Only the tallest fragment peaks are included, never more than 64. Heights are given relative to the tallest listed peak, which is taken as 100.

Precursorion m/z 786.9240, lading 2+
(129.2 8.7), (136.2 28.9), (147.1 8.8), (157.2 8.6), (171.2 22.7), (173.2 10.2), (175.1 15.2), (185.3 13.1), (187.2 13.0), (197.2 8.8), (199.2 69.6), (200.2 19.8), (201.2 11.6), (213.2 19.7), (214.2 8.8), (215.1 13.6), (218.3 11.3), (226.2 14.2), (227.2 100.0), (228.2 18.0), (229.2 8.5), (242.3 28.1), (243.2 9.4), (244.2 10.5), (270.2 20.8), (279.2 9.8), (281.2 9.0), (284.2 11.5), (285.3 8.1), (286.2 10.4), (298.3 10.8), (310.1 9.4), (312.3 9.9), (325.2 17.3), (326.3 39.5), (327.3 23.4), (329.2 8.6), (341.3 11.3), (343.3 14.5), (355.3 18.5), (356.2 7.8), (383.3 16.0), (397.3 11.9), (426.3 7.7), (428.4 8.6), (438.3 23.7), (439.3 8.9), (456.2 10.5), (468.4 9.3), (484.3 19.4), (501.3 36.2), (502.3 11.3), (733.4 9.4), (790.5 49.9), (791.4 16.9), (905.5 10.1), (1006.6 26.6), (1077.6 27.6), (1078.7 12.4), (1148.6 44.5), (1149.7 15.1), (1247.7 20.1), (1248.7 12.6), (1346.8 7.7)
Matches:
1. ILVVAATDGTMPQTR, 99%
Modifications: none
Chemical formula: C67H117N19O22S
Monoisotopic mass: 1571.8341 Da
Matched intensity: 51%
Cleavages seen: 10 of 14
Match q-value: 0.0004
Protein's organism: Apis mellifera
Peptide ends: one end was not made by the enzyme
Peak labels: 175.1 is y1, 501.3 is y4, 733.4 is y6, 790.5 is y7, 905.5 is y8, 1006.6 is y9, 1077.6 is y10, 1148.6 is y11, 1247.7 is y12, 1346.8 is y13, 227.2 is b2, 326.3 is b3, 157.2 is y1-H2O, 484.3 is y4-NH3, 199.2 is a2, 298.3 is a3, 397.3 is a4, 468.4 is a5, 502.3 is y4 13C, 791.4 is y7 13C, 1078.7 is y10 13C, 1149.7 is y11 13C, 1248.7 is y12 13C

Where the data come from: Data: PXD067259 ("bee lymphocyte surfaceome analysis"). Sample species: Apis mellifera. Experimental condition: material: hemocytes; extract: cell-surface tryptic shaving peptides. Peptides were generated by digestion with trypsin. Acquired on Orbitrap Exploris 240 with HCD. Fragment m/z values are accurate only to about 0.5.